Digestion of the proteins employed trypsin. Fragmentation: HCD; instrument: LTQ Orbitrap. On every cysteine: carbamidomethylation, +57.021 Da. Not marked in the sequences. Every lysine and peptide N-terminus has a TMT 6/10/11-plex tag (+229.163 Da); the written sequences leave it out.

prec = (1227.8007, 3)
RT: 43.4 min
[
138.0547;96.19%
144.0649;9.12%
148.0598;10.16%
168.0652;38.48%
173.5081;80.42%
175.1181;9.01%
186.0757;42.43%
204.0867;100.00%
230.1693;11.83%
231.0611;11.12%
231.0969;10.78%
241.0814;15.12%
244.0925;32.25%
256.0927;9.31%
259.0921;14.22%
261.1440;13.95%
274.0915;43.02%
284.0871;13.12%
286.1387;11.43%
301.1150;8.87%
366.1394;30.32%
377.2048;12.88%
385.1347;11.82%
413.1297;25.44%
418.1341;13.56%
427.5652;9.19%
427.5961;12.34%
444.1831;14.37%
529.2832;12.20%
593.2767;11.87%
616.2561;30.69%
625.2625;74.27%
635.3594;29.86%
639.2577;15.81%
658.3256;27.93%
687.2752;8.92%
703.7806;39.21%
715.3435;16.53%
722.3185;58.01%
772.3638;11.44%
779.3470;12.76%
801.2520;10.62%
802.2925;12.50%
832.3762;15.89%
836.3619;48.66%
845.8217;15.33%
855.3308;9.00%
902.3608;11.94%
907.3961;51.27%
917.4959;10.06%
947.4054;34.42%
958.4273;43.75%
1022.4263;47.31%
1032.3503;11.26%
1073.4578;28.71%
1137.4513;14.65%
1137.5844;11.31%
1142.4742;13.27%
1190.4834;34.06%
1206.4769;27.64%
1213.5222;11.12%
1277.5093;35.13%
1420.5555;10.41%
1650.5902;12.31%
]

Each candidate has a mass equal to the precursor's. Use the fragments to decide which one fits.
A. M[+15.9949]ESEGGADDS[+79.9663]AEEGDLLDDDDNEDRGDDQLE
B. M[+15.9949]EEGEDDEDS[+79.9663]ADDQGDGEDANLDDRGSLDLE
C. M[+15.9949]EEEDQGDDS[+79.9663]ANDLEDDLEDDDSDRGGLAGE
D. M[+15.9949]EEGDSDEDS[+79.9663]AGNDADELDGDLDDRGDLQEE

It's A: M[+15.9949]ESEGGADDS[+79.9663]AEEGDLLDDDDNEDRGDDQLE. b and y ion matches: 14 for A, 3 for B, 3 for C and 2 for D.

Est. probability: 99%
What each peak is:
148.0598 y1
230.1693 intact tag
244.0925 internal-EGG
261.1440 y2
286.1387 internal-GDL
301.1150 internal-GGAD
377.2048 b1
444.1831 internal-DRGD
529.2832 b3-CH4SO
593.2767 b3
658.3256 b4-CH4SO
715.3435 b5-CH4SO
722.3185 b4
772.3638 b6-CH4SO
779.3470 b5
832.3762 y7
836.3619 b6
907.3961 b7
947.4054 y8
958.4273 b8-CH4SO
1022.4263 b8
1073.4578 b9-CH4SO
1137.4513 b9
1190.4834 y10
1206.4769 b10-H3PO4
1277.5093 b11-H3PO4
1650.5902 y14